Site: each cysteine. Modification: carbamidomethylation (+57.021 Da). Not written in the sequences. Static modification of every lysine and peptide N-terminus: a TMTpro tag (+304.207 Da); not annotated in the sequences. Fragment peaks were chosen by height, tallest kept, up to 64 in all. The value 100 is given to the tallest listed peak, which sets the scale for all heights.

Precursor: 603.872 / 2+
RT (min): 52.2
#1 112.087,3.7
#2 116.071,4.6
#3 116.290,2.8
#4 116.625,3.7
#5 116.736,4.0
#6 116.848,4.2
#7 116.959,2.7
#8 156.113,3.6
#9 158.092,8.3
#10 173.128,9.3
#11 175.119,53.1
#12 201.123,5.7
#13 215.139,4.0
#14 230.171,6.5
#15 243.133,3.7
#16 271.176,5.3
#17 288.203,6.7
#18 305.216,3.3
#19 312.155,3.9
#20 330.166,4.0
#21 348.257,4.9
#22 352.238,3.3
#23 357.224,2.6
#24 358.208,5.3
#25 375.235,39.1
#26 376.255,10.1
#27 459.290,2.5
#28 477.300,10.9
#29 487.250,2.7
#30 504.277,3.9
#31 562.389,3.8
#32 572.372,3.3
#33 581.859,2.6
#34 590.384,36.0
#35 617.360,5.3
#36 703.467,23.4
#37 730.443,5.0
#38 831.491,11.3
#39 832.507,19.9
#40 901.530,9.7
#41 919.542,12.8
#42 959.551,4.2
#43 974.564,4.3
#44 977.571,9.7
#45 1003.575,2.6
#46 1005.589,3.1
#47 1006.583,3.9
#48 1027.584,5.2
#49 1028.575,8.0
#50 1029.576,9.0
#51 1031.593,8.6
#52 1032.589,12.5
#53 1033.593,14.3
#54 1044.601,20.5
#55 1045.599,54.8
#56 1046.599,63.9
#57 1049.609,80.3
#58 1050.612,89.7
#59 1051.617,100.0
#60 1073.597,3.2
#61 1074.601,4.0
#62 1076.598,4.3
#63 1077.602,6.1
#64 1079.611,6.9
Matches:
- ATLLESIR | 99%
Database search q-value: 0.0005
Identified fragments: y1 175.119; y2 288.203; y3 375.235; y4 504.277; y5 617.360; y6 730.443; y7 831.491; b1 376.255; b2 477.300; b3 590.384; b4 703.467; b5 832.507; b6 919.542; y1-NH3 158.092; y2-NH3 271.176; y3-H2O 357.224; y3-NH3 358.208; y4-NH3 487.250; b2-H2O 459.290; b3-H2O 572.372; b6-H2O 901.530; a1 348.257; a3 562.389; int LES-H2O 312.155; int LES 330.166; Imm-R-NH3 112.087; whole tag 305.216

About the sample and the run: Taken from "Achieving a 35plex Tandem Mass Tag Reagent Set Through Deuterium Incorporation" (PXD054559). Sample: Homo sapiens. Sample details: material: cells. Digestion: trypsin. Acquired with HCD fragmentation.